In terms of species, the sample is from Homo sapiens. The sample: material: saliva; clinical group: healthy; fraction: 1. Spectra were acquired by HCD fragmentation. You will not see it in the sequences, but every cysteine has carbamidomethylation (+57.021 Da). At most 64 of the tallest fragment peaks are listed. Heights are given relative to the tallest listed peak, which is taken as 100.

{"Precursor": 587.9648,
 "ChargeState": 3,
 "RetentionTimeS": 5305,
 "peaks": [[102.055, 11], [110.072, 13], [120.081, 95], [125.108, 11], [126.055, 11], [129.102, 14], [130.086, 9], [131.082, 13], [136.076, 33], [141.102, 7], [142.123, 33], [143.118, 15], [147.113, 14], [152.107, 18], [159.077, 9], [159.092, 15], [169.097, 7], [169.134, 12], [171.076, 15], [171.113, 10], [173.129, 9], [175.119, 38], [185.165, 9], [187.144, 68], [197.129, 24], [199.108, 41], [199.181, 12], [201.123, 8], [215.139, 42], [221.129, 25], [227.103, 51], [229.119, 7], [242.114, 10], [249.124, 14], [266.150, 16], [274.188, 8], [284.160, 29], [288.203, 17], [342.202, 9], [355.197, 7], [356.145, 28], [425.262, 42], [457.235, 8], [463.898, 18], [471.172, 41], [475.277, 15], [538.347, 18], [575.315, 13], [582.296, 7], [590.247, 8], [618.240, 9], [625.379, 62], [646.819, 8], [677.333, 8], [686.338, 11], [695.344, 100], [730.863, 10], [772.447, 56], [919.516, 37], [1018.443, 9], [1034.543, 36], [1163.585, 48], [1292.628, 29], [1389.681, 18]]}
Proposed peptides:
1) LTSAPEEDFFSIHIR (99%)
Formula: C80H120N20O25 | Monoisotopic mass: 1760.8733 Da | Error: -0.4 ppm | Matched intensity: 72% | Bonds covered: 13 of 14 | Observed mass: 1760.873 Da
Interpreted peaks: immonium E 102.055 | immonium H 110.072 | immonium F 120.081 | internal SA-CO 131.082 | internal AP-CO 141.102 | internal SA 159.077 | internal AP 169.097 | internal SI-CO 173.129 | y1+ 175.119 | a2+ 187.144 | b2-H2O+ 197.129 | internal PE-CO 199.108 | internal SI 201.123 | b2+ 215.139 | internal PE 227.103 | b3-H2O+ 284.160 | y2+ 288.203 | b4-H2O+ 355.197 | internal PEE 356.145 | y3+ 425.262 | internal PEED 471.172 | y4+ 538.347 | y9++ 582.296 | internal PEEDF 618.240 | y5+ 625.379 | y10++ 646.819 | y11-H2O++ 686.338 | y11++ 695.344 | y12++ 730.863 | y6+ 772.447 | y7+ 919.516 | y8+ 1034.543 | y9+ 1163.585 | y10+ 1292.628 | y11+ 1389.681